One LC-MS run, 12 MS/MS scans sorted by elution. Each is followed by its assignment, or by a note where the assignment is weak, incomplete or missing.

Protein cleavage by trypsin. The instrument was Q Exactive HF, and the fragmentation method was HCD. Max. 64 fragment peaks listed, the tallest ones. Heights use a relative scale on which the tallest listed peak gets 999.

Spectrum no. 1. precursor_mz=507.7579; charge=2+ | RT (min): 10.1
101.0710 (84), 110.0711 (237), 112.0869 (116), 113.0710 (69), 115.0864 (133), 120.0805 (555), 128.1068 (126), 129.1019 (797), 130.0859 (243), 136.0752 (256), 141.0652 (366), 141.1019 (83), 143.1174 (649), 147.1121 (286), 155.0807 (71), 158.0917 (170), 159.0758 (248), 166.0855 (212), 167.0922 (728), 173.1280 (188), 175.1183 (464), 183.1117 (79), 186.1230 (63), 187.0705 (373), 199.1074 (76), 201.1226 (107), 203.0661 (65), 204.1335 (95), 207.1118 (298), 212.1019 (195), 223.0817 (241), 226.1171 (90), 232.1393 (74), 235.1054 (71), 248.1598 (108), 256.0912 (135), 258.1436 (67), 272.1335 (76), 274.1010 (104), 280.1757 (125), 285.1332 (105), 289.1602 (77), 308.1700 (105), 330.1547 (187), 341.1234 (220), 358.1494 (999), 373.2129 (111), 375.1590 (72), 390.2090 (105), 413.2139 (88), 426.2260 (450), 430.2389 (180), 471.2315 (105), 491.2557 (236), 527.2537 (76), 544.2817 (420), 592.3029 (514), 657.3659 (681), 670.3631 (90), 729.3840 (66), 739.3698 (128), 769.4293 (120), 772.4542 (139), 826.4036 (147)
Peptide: YH[Carbamidomethyl]INPTGR
Confidence: 75%
Other candidates: anything else (prob. 25%)
Fragment annotation: H immonium = 110.0711, R-NH3 immonium = 112.0869, Y immonium = 136.0752, y1-NH3 = 158.0917, y1 = 175.1183, y4-NH3 2+ = 207.1118, y2 = 232.1393, a2 = 330.1547, b2 = 358.1494, y4-NH3 = 413.2139, y7 2+ = 426.2260, y4 = 430.2389, b3 = 471.2315, y5-NH3 = 527.2537, y5 = 544.2817, y6 = 657.3659

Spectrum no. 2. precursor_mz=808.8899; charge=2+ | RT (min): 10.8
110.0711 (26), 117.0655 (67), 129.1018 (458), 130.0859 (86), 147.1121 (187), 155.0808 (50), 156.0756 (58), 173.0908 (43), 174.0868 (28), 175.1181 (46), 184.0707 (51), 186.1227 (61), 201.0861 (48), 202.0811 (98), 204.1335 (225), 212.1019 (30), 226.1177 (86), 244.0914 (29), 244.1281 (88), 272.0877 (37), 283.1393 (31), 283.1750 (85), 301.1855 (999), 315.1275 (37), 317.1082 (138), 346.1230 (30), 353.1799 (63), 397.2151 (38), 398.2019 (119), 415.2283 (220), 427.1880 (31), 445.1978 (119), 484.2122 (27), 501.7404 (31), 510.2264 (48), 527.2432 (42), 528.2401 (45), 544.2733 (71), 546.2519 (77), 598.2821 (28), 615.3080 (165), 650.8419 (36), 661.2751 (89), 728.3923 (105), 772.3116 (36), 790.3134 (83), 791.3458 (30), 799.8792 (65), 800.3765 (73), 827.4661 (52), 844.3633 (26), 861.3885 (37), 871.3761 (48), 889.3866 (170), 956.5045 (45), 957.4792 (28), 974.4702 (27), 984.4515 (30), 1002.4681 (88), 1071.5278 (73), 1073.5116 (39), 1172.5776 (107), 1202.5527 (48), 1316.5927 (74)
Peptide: [Carbamidomethyl]-SGDKTDEVIAENPGK
Confidence: 70%
Other candidates: anything else (prob. 30%)
Fragment annotation: a1 = 117.0655, y1-H2O = 129.1018, y1-NH3 = 130.0859, y1 = 147.1121, internal PG = 155.0808, internal AE-CO = 173.0908, a2 = 174.0868, b2-H2O = 184.0707, y2-H2O = 186.1227, internal AE = 201.0861, b2 = 202.0811, y2 = 204.1335, internal NP = 212.1019, internal EN = 244.0914, internal DK = 244.1281, y3-H2O = 283.1750, y3 = 301.1855, internal AEN = 315.1275, b3 = 317.1082, internal TDE = 346.1230, y4-H2O = 397.2151, y4-NH3 = 398.2019, y4 = 415.2283, b4-H2O = 427.1880, b4 = 445.1978, b9 2+ = 501.7404, y5-NH3 = 527.2432, b5-H2O = 528.2401, y5 = 544.2733, b5 = 546.2519, y6-NH3 = 598.2821, y6 = 615.3080, y12 2+ = 650.8419, b6 = 661.2751, y7 = 728.3923, b7-H2O = 772.3116, b7 = 790.3134, precursor-H2O 2+ = 799.8792, precursor-NH3 2+ = 800.3765, y8 = 827.4661, a8 = 861.3885, b8-H2O = 871.3761, b8 = 889.3866, y9 = 956.5045, a9 = 974.4702, b9-H2O = 984.4515, b9 = 1002.4681, y10 = 1071.5278, b10 = 1073.5116, y11 = 1172.5776, b11 = 1202.5527, b12 = 1316.5927

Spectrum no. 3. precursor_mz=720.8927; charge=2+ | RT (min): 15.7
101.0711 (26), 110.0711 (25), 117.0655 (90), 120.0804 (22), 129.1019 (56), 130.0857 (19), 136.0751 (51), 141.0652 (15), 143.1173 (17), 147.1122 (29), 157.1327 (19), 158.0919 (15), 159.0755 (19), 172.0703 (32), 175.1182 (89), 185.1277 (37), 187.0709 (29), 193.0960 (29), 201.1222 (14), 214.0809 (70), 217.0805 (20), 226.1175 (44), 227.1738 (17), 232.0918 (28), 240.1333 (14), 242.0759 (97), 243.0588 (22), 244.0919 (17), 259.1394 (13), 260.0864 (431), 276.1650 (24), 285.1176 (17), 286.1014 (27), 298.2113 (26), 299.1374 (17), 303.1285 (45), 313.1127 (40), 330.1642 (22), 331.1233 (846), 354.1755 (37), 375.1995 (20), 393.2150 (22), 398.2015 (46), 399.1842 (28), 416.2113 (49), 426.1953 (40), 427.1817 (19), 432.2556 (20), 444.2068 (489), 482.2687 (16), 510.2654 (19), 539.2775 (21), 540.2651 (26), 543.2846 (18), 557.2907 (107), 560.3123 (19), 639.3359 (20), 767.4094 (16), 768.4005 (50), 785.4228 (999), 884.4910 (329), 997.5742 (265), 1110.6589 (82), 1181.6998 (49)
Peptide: [Carbamidomethyl]-SDALLVPQQGVTR
Confidence: 50%
Other candidates: SD[Carbamidomethyl]ALLVPQQGVTR (prob. 15%); anything else (prob. 35%)
Fragment annotation under the best match: Q immonium = 101.0711, a1 = 117.0655, internal AL-CO = 157.1327, y1-NH3 = 158.0919, internal DA-CO = 159.0755, y1 = 175.1182, internal AL = 185.1277, internal DA = 187.0709, internal VT = 201.1222, internal PQ = 226.1175, internal LL = 227.1738, a2 = 232.0918, b2-H2O = 242.0759, y2-NH3 = 259.1394, b2 = 260.0864, y2 = 276.1650, internal ALL = 298.2113, a3 = 303.1285, b3-H2O = 313.1127, b3 = 331.1233, internal PQQ = 354.1755, y7 2+ = 393.2150, a4 = 416.2113, b4-H2O = 426.1953, y4 = 432.2556, b4 = 444.2068, internal PQQGV = 510.2654, b5-H2O = 539.2775, y5-NH3 = 543.2846, b5 = 557.2907, y5 = 560.3123, y7-H2O = 767.4094, y7-NH3 = 768.4005, y7 = 785.4228, y8 = 884.4910, y9 = 997.5742, y10 = 1110.6589, y11 = 1181.6998

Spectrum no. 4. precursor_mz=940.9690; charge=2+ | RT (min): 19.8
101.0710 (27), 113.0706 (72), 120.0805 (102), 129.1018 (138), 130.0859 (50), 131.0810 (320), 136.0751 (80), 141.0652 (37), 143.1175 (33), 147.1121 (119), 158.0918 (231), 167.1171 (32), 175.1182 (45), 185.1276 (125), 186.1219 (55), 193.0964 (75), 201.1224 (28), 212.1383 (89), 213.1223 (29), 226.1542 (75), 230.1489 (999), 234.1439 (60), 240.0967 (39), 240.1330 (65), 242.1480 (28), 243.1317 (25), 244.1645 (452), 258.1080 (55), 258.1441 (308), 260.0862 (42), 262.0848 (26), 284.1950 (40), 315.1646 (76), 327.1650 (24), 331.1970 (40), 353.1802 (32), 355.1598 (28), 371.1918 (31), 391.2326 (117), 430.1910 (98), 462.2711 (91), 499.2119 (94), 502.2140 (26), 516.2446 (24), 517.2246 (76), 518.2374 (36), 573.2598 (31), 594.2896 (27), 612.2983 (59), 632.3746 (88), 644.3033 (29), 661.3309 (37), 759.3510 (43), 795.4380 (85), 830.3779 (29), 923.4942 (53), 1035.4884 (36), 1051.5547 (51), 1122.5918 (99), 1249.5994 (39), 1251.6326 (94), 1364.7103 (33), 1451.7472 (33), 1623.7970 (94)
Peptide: [Carbamidomethyl]-TVGDSLEAQQYGIAFPK
Confidence: 70%
Other candidates: anything else (prob. 30%)
Fragment annotation: Q immonium = 101.0710, F immonium = 120.0805, y1-H2O = 129.1018, y1-NH3 = 130.0859, a1 = 131.0810, Y immonium = 136.0751, y1 = 147.1121, internal IA = 185.1276, internal SL = 201.1224, y2-H2O = 226.1542, a2 = 230.1489, b2-H2O = 240.1330, internal GIA = 242.1480, internal LE = 243.1317, y2 = 244.1645, b2 = 258.1441, internal GDS = 260.0862, b3 = 315.1646, y3 = 391.2326, b4 = 430.1910, y4 = 462.2711, b5-H2O = 499.2119, b5 = 517.2246, b6-H2O = 612.2983, y6 = 632.3746, b7 = 759.3510, y7 = 795.4380, y8 = 923.4942, y9 = 1051.5547, y10 = 1122.5918, y11 = 1251.6326, y12 = 1364.7103, y13 = 1451.7472, y15 = 1623.7970

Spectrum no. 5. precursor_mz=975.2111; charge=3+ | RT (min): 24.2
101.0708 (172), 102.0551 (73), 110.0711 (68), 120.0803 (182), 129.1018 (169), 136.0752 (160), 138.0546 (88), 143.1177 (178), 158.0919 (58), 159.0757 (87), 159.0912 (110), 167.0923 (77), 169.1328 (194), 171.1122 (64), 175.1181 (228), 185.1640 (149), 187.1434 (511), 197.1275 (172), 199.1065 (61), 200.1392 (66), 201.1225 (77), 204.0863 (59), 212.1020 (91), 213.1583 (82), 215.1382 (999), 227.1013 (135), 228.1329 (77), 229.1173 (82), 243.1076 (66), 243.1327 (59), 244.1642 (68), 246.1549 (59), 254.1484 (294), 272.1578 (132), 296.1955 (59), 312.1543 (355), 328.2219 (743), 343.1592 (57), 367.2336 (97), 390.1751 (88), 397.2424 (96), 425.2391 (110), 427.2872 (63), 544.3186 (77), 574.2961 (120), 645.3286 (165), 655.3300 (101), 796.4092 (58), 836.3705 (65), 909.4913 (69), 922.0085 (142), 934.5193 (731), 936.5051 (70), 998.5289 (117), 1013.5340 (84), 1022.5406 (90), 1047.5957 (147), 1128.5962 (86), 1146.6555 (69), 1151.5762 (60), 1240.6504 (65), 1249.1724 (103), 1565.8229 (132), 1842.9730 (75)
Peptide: TILVPVDITEPELTQQVIPH[Carbamidomethyl]VNALAR
Confidence: 40%
Other candidates: anything else (prob. 60%)
Fragment annotation: Q immonium = 101.0708, E immonium = 102.0551, H immonium = 110.0711, y1-NH3 = 158.0919, y1 = 175.1181, internal LV-CO = 185.1640, a2 = 187.1434, b2-H2O = 197.1275, internal EP-CO = 199.1065, internal QV-CO = 200.1392, internal DI-CO = 201.1225, internal LV = 213.1583, b2 = 215.1382, internal EP = 227.1013, internal QV = 228.1329, internal DI = 229.1173, internal EL = 243.1327, y2 = 246.1549, internal VPV = 296.1955, internal PVD = 312.1543, b3 = 328.2219, internal PVDI = 425.2391, b4 = 427.2872, y5 = 544.3186, internal PVDITE = 655.3300, y16 2+ = 922.0085, y8 = 934.5193, y9 = 1047.5957, y22-NH3 2+ = 1240.6504, y22 2+ = 1249.1724

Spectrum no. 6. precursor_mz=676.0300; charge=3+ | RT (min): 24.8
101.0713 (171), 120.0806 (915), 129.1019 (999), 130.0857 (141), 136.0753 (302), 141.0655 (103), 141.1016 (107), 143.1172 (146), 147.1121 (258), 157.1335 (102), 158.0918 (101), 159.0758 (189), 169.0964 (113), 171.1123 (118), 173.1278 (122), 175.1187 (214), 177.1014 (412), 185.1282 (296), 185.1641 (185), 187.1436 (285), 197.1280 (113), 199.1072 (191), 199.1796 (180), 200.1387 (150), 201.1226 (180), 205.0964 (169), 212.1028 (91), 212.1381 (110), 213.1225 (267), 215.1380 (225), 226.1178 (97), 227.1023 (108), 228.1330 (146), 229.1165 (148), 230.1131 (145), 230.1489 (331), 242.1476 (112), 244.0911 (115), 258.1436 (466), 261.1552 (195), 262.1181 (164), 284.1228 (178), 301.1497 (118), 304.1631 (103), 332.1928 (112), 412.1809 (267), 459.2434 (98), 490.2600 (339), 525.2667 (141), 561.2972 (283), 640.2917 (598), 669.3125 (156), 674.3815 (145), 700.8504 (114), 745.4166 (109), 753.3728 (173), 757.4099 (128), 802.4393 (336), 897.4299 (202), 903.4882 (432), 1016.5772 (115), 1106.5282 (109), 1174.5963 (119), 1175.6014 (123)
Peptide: [Carbamidomethyl]-VTPADQIDIITGALAGTANK
Confidence: 70%
Other candidates: anything else (prob. 30%)
Fragment annotation: Q immonium = 101.0713, a1 = 129.1019, y1-NH3 = 130.0857, y1 = 147.1121, internal TGA-H2O = 212.1028, internal TGA = 230.1131, a2 = 230.1489, internal GAL = 242.1476, b2 = 258.1436, y2 = 261.1552, internal PAD = 284.1228, internal AGTA = 301.1497, y3 = 332.1928, internal PADQ = 412.1809, y5 = 490.2600, internal PADQI = 525.2667, y6 = 561.2972, internal PADQID = 640.2917, b6 = 669.3125, y7 = 674.3815, y8 = 745.4166, y9 = 802.4393, b8 = 897.4299, y10 = 903.4882, y11 = 1016.5772

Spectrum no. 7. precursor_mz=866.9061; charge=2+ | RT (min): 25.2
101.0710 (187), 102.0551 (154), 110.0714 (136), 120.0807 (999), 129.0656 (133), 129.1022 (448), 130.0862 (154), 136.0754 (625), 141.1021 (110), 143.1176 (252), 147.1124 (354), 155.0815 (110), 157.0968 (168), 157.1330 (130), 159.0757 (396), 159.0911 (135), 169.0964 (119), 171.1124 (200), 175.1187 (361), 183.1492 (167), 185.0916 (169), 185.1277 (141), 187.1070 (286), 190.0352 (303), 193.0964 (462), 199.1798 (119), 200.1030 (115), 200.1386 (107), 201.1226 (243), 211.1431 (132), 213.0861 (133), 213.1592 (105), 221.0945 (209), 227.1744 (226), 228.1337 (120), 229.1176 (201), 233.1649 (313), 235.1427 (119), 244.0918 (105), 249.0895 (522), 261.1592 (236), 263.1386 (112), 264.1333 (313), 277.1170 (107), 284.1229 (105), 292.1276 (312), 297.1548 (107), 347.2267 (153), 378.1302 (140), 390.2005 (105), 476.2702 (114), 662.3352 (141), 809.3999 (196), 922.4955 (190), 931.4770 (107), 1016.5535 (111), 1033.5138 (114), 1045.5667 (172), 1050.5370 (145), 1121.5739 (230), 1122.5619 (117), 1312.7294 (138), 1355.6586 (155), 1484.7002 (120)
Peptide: M[Oxidation]TESFAQLFE[Carbamidomethyl]ESLK
Confidence: 85%
Other candidates: anything else (prob. 15%)
Modifications: oxidation on M1 and carbamidomethylation on E10
Cleavages seen: 10 of 13
Fragment annotation: Q immonium = 101.0710, E immonium = 102.0551, F immonium = 120.0807, y1-H2O = 129.1022, y1-NH3 = 130.0862, y1 = 147.1124, b2-CH4SO = 185.0916, a2 = 221.0945, b2 = 249.0895, y3 = 347.2267, b3 = 378.1302, y4 = 476.2702, y5 = 662.3352, y6 = 809.3999, y7 = 922.4955, y8-NH3 = 1033.5138, y8 = 1050.5370, y9 = 1121.5739, y11 = 1355.6586, y12 = 1484.7002

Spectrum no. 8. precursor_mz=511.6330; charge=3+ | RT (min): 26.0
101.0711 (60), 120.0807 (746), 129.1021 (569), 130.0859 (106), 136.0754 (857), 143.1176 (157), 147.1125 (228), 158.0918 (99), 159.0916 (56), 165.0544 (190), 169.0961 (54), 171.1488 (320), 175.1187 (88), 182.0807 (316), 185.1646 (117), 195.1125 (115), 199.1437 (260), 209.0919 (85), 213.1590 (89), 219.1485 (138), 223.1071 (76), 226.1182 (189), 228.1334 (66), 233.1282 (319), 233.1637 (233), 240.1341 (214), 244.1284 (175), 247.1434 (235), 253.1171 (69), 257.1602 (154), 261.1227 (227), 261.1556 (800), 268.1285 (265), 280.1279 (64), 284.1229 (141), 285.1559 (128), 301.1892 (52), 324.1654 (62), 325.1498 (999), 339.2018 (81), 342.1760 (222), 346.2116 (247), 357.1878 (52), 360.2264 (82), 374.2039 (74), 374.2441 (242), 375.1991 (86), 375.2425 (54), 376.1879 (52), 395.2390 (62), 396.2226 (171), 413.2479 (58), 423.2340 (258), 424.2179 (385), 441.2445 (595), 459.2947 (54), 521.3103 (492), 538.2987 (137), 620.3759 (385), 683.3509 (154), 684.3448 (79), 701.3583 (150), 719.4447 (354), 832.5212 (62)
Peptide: [Carbamidomethyl]-QVGVPYIVVFLNK
Confidence: 55%
Other candidates: anything else (prob. 45%)
Fragment annotation: Q immonium = 101.0711, F immonium = 120.0807, y1-H2O = 129.1021, y1-NH3 = 130.0859, Y immonium = 136.0754, y1 = 147.1125, a1 = 158.0918, internal VV-CO = 171.1488, internal IV-CO = 185.1646, internal VV = 199.1437, internal IV = 213.1590, internal VF-CO = 219.1485, internal LN = 228.1334, internal PY-CO = 233.1282, y2-NH3 = 244.1284, internal VF = 247.1434, a2 = 257.1602, internal PY = 261.1227, y2 = 261.1556, b2-NH3 = 268.1285, b2 = 285.1559, b3-H2O = 324.1654, b3-NH3 = 325.1498, b3 = 342.1760, internal VVF = 346.2116, y6 2+ = 360.2264, y3 = 374.2441, a4 = 413.2479, b4-H2O = 423.2340, b4-NH3 = 424.2179, b4 = 441.2445, internal IVVF = 459.2947, y4 = 521.3103, b5 = 538.2987, y5 = 620.3759, b6-H2O = 683.3509, b6 = 701.3583, y6 = 719.4447, y7 = 832.5212

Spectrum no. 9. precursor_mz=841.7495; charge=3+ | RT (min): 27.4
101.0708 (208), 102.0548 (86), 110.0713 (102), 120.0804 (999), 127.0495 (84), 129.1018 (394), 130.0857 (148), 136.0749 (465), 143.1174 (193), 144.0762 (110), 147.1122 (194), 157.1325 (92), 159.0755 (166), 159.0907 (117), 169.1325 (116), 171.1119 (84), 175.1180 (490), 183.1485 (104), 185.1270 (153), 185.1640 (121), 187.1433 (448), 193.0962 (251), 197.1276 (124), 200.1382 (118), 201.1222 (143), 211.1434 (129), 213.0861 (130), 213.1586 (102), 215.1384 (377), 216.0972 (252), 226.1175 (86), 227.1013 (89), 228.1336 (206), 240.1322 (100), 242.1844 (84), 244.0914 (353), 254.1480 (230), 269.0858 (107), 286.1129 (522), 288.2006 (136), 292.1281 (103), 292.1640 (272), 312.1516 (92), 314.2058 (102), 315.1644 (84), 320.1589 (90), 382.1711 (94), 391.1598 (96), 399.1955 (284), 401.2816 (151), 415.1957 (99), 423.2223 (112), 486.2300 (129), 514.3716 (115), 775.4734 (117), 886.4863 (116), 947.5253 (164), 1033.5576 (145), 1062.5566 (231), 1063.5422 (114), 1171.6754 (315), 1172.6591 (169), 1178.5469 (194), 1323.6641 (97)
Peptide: GTIAEDLNDGLTGGFN[Deamidated]GDNFLLIR
Confidence: 90%
Modifications: deamidation on N16
Cleavages seen: 9 of 23
Fragment annotation: E immonium = 102.0548, F immonium = 120.0804, b2 = 159.0755, y1 = 175.1180, internal TGG = 216.0972, b3-H2O = 254.1480, y2 = 288.2006, y3 = 401.2816, y4 = 514.3716, y6 = 775.4734, y8 = 947.5253, y9 = 1062.5566, y12 = 1323.6641

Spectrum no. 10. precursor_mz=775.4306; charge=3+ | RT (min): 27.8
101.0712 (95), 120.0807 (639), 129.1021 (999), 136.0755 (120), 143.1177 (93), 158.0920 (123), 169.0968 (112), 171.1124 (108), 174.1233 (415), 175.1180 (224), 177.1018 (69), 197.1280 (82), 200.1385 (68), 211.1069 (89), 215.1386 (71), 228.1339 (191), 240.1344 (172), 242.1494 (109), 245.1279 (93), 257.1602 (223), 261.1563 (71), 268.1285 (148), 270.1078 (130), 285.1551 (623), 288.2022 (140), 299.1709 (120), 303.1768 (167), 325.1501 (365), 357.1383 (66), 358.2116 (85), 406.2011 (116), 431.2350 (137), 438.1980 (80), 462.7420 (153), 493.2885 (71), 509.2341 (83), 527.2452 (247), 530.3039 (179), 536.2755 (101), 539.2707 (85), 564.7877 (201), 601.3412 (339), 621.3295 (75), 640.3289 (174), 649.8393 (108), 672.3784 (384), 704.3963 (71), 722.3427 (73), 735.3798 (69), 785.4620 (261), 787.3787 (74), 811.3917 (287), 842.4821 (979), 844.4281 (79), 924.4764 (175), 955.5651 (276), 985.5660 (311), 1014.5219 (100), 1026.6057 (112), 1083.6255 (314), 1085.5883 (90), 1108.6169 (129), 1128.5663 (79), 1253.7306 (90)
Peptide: [Carbamidomethyl]-VQPGDSVAIFGLGAIGLAAVQGAR
Confidence: 20%
Other candidates: VQPGD[Carbamidomethyl]SVAIFGLGAIGLAAVQGAR (prob. 10%); anything else (prob. 70%)
Fragment annotation under the best match: Q immonium = 101.0712, F immonium = 120.0807, a1 = 129.1021, internal VA-CO = 143.1177, y1-NH3 = 158.0920, internal VA = 171.1124, y1 = 175.1180, internal VQ-CO = 200.1385, internal VQ = 228.1339, internal LGA = 242.1494, a2 = 257.1602, b2-NH3 = 268.1285, internal PGD = 270.1078, b2 = 285.1551, internal AVQ = 299.1709, y3 = 303.1768, internal PGDS = 357.1383, y4 = 431.2350, internal PGDSVA = 527.2452, y5 = 530.3039, y6 = 601.3412, y7 = 672.3784, b7-H2O = 722.3427, y8 = 785.4620, b8 = 811.3917, y9 = 842.4821, b9 = 924.4764, y10 = 955.5651, y11 = 1026.6057, y12 = 1083.6255, b11 = 1128.5663, y14 = 1253.7306

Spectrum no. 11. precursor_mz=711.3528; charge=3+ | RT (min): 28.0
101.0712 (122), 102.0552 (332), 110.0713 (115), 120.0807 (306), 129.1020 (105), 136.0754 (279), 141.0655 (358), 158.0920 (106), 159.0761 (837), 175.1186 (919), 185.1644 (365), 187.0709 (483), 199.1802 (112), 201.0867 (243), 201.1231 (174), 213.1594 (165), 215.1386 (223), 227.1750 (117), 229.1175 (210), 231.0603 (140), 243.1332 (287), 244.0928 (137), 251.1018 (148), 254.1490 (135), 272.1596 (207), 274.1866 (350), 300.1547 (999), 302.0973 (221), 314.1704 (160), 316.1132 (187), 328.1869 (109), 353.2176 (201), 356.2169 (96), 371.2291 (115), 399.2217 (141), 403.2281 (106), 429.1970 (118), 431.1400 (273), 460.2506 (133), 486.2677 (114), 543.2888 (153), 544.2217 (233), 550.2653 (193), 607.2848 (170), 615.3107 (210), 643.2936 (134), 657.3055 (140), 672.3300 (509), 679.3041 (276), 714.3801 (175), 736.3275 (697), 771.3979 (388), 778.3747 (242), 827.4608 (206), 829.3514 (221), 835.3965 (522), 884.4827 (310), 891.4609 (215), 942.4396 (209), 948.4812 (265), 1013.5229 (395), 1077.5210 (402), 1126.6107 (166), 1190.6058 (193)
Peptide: ADLVDDAELLELVEM[Oxidation]E[Carbamidomethyl]VR
Confidence: 40%
Other candidates: ADLVDDAELLELVE[Carbamidomethyl]M[Oxidation]EVR (prob. 35%); anything else (prob. 25%)
Fragment annotation under the best match: E immonium = 102.0552, y1-NH3 = 158.0920, a2 = 159.0761, y1 = 175.1186, internal LV-CO = 185.1644, b2 = 187.0709, internal LL-CO = 199.1802, internal AE = 201.0867, internal DL-CO = 201.1231, internal LV = 213.1594, internal EL-CO = 215.1386, internal LL = 227.1750, internal DL = 229.1175, internal DD = 231.0603, internal EL = 243.1332, a3 = 272.1596, y2 = 274.1866, b3 = 300.1547, internal DDA = 302.0973, internal AEL = 314.1704, internal DAE = 316.1132, internal DLV = 328.1869, internal ELL = 356.2169, a4 = 371.2291, b4 = 399.2217, internal DAEL = 429.1970, internal DDAE = 431.1400, y3 = 460.2506, y4-CH4SO = 543.2888, y4 = 607.2848, y5-CH4SO = 672.3300, y5 = 736.3275, y6-CH4SO = 771.3979, b8 = 829.3514, y6 = 835.3965, y7-CH4SO = 884.4827, b9 = 942.4396, y7 = 948.4812, y8-CH4SO = 1013.5229, y8 = 1077.5210, y9-CH4SO = 1126.6107, y9 = 1190.6058

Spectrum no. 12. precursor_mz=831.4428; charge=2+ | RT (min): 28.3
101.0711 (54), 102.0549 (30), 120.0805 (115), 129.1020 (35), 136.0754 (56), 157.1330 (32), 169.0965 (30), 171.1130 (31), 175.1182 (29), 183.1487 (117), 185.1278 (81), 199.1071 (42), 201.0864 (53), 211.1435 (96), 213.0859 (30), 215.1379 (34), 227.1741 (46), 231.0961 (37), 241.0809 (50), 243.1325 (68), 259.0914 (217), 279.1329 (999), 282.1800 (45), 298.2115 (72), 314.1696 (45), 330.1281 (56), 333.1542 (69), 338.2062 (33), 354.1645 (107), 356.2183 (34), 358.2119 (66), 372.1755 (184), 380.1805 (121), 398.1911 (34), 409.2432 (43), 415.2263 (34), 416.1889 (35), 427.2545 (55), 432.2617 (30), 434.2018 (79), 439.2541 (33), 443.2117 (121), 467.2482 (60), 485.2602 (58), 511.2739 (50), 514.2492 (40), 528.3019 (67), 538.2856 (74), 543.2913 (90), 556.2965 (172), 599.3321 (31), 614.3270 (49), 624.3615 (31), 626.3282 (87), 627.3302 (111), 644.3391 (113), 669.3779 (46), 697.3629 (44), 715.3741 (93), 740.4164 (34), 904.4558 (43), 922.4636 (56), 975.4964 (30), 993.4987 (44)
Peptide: EELLAIAPIFGQTPY
Confidence: 99%
Modifications: none
Cleavages seen: 8 of 14
Fragment annotation: Q immonium = 101.0711, a1 = 102.0549, F immonium = 120.0805, Y immonium = 136.0754, internal LA-CO = 157.1330, internal AP = 169.0965, internal TP-CO = 171.1130, internal PI-CO = 183.1487, internal LA = 185.1278, internal TP = 199.1071, internal PI = 211.1435, internal EL-CO = 215.1379, internal LL = 227.1741, a2 = 231.0961, b2-H2O = 241.0809, internal EL = 243.1325, b2 = 259.0914, y2 = 279.1329, internal IAP = 282.1800, internal LLA = 298.2115, internal FGQ = 333.1542, internal ELL-H2O = 338.2062, b3-H2O = 354.1645, internal ELL = 356.2183, internal PIF = 358.2119, b3 = 372.1755, y3 = 380.1805, internal ELLA = 427.2545, internal FGQT = 434.2018, b4-H2O = 467.2482, b4 = 485.2602, a5 = 528.3019, b5-H2O = 538.2856, internal PIFGQ = 543.2913, b5 = 556.2965, internal PIFGQT = 644.3391, b6 = 669.3779, b7 = 740.4164, y8-H2O = 904.4558, y8 = 922.4636, y9-H2O = 975.4964, y9 = 993.4987